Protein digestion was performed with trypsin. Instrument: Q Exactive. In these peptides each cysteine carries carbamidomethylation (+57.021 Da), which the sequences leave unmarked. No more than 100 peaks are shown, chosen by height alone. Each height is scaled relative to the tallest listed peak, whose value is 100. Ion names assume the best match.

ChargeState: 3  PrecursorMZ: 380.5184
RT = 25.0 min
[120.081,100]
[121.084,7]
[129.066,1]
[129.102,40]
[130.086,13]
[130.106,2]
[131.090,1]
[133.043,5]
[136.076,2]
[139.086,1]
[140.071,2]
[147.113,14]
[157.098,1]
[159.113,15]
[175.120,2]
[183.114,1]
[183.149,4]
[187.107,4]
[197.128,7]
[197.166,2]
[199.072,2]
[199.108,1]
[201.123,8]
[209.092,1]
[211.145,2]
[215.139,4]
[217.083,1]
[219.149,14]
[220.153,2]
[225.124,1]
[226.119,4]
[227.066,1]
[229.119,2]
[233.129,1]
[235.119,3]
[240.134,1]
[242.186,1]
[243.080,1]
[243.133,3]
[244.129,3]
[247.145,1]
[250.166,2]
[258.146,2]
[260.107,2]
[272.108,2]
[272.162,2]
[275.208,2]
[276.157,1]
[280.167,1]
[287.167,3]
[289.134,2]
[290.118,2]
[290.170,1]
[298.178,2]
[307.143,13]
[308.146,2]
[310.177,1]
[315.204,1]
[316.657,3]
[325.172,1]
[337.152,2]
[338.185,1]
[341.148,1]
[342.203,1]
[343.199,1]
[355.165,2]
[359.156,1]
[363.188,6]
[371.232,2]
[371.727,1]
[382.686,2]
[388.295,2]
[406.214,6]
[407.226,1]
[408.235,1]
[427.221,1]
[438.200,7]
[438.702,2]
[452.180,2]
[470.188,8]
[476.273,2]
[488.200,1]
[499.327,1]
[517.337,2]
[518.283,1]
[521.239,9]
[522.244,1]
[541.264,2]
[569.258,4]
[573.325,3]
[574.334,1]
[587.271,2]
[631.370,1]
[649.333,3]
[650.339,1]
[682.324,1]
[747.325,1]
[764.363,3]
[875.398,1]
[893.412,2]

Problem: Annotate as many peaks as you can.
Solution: immonium F at 120.081, immonium F iso1 at 121.084, y1-H2O at 129.102, y1-NH3 at 130.086, y1-H2O iso1 at 130.106, y1-NH3 iso1 at 131.090, immonium C(cam) at 133.043, y1 at 147.113, int. VE-CO at 201.123, a2 at 219.149, a2 iso1 at 220.153, int. VE at 229.119, int. DK at 244.129, b2 at 247.145, int. VC at 260.107, y2-H2O at 289.134, y2-NH3 at 290.118, y2 at 307.143, y2 iso1 at 308.146, y5-NH3++ at 316.657, y5++ at 325.172, int. KDV at 343.199, b6-NH3++ at 359.156, y6++ at 382.686, y3 at 406.214, y7-H2O++ at 438.200, y7-H2O++ iso1 at 438.702, int. EDKD at 488.200, y4 at 521.239, y4 iso1 at 522.244, y5 at 649.333, y5 iso1 at 650.339, y6 at 764.363, y7-H2O at 875.398, y7 at 893.412

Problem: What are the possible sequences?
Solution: FVEDKDVCK
Confidence in the match: 0.99

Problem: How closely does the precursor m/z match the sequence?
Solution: The error is +0.4 ppm relative to the theoretical m/z of 380.5182.